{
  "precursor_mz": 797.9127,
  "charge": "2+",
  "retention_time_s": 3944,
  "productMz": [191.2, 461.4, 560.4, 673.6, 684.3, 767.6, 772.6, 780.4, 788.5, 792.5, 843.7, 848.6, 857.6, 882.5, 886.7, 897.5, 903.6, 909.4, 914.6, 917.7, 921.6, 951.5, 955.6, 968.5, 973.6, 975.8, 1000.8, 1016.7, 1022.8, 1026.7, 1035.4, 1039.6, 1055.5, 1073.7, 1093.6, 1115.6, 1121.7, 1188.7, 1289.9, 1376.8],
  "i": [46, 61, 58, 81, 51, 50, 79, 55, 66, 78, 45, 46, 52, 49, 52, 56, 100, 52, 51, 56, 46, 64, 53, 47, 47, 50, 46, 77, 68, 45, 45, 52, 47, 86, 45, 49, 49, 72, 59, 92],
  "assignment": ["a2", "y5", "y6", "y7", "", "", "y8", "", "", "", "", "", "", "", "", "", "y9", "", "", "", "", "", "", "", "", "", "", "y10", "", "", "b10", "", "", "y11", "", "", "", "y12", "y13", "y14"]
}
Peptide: SMSTDGLMVLVGAKSV
Conf.: 0.99
Not ruled out: n/a
Chemical formula: C67H119N17O23S2; Calculated mass: 1593.8106 Da; Share of listed intensity explained: 37%; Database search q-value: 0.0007; From protein: Citrate synthase (CS, A0A6J0SWI3); Position in protein: 457-472; Organism: Pogona vitticeps; Neutral mass: 1593.811 Da; Order taken from the database: S1-M2, G12-V16

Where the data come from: Sampled organism(s): Pogona vitticeps. Peptides were generated by digestion with trypsin. Which instrument? Orbitrap Fusion Lumos. Fragment m/z values are accurate only to about 0.5.